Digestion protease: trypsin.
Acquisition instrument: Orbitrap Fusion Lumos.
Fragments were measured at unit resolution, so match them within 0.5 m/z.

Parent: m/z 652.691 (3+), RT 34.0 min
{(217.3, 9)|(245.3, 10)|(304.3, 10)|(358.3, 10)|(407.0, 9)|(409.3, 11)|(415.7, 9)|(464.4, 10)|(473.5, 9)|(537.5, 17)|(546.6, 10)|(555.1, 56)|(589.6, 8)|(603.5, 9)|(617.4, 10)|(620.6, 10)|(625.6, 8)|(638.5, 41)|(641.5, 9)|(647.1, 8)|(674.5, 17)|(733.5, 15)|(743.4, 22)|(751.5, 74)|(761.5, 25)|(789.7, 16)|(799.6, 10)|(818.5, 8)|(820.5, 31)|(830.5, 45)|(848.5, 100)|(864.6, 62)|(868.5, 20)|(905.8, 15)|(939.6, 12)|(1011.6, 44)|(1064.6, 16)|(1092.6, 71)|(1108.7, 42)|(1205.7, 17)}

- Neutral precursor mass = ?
  The m/z less the proton mass (1.00728), all multiplied by 3, is 1955.051 Da.

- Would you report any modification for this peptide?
  No modification to report.

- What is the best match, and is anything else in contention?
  {"LREAFGSSPFILTKFDK": 0.99}

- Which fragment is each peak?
  b8 848.5
y6 751.5
b10 1092.6
y7 864.6
y9^2 555.1
b8-H2O 830.5
y8 1011.6
y9 1108.7
y5 638.5
b7 761.5
b7-H2O 743.4
b11 1205.7
y4 537.5
b6 674.5
b16^2 905.8
y6-H2O or a7 733.5
y3 409.3
b5 617.4
y2-NH3 245.3
b9-H2O^2 464.4
b11^2 603.5
b9^2 473.5
b8-H2O^2 415.7
precursor-H2O^3 647.1

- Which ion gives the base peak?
  It is b8 at m/z 848.5: the first 8 residues (LREAFGSS), charge 1+.